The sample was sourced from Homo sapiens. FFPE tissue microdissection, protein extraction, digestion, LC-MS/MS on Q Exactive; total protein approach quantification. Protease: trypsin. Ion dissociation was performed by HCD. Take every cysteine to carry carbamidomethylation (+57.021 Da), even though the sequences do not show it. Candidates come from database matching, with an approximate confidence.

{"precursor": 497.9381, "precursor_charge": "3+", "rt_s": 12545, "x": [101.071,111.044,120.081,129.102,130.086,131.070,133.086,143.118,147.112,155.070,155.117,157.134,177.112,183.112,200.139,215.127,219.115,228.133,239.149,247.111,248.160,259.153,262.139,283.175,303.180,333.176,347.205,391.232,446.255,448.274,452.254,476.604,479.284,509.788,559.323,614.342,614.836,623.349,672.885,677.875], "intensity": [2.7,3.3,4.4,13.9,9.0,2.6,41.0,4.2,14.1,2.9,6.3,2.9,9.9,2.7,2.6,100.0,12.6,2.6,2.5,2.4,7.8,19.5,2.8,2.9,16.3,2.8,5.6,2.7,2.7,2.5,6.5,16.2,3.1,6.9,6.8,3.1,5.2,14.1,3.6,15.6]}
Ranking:
#1 M[Oxidation]VQVWRDISLTK - confident, 99%
Modifications: oxidation on M1
Calculated mass: 1490.7915 Da
Matched intensity: 32%
Bond coverage: 7 of 11
Source protein: Galectin-10 (CLC, Q05315)
Order not fixed by the main ion series: W5-I8, S9-L10
Identified fragments: imm Q (101.071); y1-H2O+ (129.102); y1-NH3+ (130.086); y1+ (147.112); b2-CH4SO+ (183.112); a2+ (219.115); b2+ (247.111); y2+ (248.160); y4+ (448.274); p-CH4SO+++ (476.604); y8++ (509.788); y9++ (559.323); y10-H2O++ (614.342); y10-NH3++ (614.836); y10++ (623.349); y11++ (672.885)